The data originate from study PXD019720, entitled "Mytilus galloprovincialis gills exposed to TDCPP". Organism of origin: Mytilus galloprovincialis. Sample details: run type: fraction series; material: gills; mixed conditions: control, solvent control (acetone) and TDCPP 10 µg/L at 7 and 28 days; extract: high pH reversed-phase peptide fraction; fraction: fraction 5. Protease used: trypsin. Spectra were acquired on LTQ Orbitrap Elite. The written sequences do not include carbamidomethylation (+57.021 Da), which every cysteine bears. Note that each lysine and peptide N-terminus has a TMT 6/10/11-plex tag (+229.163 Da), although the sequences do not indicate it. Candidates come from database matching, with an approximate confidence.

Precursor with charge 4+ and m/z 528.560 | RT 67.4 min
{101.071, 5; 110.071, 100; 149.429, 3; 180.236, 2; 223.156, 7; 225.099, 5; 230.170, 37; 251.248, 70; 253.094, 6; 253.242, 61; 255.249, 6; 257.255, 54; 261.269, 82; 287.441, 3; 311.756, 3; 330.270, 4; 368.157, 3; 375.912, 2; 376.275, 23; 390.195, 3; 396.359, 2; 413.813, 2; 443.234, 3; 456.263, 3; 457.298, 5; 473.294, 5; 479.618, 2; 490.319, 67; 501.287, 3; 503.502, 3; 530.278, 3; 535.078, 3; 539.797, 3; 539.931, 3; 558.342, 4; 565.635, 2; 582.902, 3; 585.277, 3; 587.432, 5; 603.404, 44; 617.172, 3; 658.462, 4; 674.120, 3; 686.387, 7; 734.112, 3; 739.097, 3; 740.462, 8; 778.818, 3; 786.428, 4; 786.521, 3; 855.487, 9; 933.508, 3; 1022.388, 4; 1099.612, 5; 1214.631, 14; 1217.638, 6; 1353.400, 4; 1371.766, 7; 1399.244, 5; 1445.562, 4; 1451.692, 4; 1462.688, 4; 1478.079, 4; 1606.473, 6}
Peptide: KAQDNLQDHLNK, almost certain
Monoisotopic mass: 2110.2103 Da; Bond coverage: 8 of 11; Species: Mytilus galloprovincialis; Stretches of unproven order: D4-Q7
Fragment annotation: 110.071 is immonium H, 490.319 is y2, 603.404 is y3, 230.170 is intact tag, 376.275 is y1, 855.487 is y5, 740.462 is y4, 686.387 is b8 2+, 1371.766 is b8, 101.071 is immonium Q, 473.294 is y2-NH3, 587.432 is b1, 658.462 is b2, 786.521 is b3